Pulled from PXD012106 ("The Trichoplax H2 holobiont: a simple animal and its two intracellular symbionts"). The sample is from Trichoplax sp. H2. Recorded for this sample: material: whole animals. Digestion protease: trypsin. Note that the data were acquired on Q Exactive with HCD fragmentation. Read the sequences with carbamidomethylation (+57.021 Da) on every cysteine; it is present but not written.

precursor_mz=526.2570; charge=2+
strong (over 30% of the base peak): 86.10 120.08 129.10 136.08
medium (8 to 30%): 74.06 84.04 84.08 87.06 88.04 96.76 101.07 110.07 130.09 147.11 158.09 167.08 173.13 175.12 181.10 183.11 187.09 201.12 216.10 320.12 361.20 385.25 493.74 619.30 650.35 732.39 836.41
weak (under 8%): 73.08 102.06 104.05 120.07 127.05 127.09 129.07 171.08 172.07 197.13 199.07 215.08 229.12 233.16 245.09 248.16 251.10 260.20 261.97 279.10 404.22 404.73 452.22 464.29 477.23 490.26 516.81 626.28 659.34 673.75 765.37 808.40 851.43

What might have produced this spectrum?
TNADADGFIK
Chance of being right: 98%

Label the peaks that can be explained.
86.10 immonium L/I; 120.08 immonium F; 129.10 y(1)-H2O; 74.06 a(1); 216.10 b(2); 147.11 y(1); 84.08 immonium K-NH3; 650.35 y(6); 130.09 y(1)-NH3; 320.12 internal DGF; 87.06 immonium N; 88.04 immonium D; 836.41 y(8); 199.07 b(2)-NH3; 765.37 y(7); 464.29 y(4); 260.20 y(2)